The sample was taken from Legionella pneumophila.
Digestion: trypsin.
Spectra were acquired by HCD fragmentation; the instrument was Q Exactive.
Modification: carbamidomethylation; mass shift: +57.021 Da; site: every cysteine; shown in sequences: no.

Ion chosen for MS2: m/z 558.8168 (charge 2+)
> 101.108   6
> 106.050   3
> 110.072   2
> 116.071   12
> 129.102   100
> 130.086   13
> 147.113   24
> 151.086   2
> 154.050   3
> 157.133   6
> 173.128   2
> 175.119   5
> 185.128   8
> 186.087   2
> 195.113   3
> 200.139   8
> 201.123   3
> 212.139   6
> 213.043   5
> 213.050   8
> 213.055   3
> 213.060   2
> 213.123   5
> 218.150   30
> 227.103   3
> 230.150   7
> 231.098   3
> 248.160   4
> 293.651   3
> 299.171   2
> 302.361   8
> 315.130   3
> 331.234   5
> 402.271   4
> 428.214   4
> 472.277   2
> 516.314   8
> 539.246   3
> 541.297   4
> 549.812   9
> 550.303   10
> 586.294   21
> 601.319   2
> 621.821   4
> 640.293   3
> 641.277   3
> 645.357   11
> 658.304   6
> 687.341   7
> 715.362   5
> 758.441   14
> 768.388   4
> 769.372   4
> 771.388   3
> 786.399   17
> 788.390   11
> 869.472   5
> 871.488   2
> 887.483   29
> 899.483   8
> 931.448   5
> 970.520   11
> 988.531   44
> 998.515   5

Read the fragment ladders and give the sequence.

From precursor m/z 558.8168 and charge 2+, the neutral mass comes to 1115.619 Da.

y ladder, starting at 19.018 for water plus a proton, read from the C-terminus:
y1 147.113: +128.095 = K
y2 218.150: +71.037 = A
y3 331.234: +113.084 = L/I
y4 402.271: +71.037 = A
y5 516.314: +114.043 = N
y6 645.357: +129.043 = E
y7 758.441: +113.084 = L/I
y8 887.483: +129.042 = E
y9 988.531: +101.048 = T
Subtract the last y ion from the whole peptide (MH+): 128.10 = K

The b series is read from the N-terminus and starts from a proton (1.007):
b2 230.150: +229.143 = a gap (could be K + T, in either order)
b4 472.277: +242.127 = a gap (could be E + L/I, or K + N, in either order)
b5 601.319: +129.042 = E
b6 715.362: +114.043 = N
b7 786.399: +71.037 = A
b8 899.483: +113.084 = L/I
b9 970.520: +71.037 = A
From the final b ion to the full peptide (MH+, water subtracted): 128.10 = K

The peptide comes out as KTEIENAIAK, calculated mass 1115.619 Da. Telling L from I takes more than these masses.

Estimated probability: 99%
Fragment ions:
a1 101.11
y1-H2O 129.10
y1-NH3 130.09
y1 147.11
internal AI-CO 157.13
internal AI 185.13
internal NA 186.09
y2-H2O 200.14
y2-NH3 201.12
b2-H2O 212.14
b2-NH3 213.12
y2 218.15
b2 230.15
internal TE 231.10
internal NAI 299.17
internal ENA 315.13
y3 331.23
y4 402.27
internal IENA 428.21
b4 472.28
y5 516.31
precursor-H2O^2+ 549.81
precursor-NH3^2+ 550.30
b5 601.32
y6 645.36
b6 715.36
y7 758.44
b7-H2O 768.39
b7-NH3 769.37
b7 786.40
y8-H2O 869.47
a8 871.49
y8 887.48
b8 899.48
b9 970.52
y9 988.53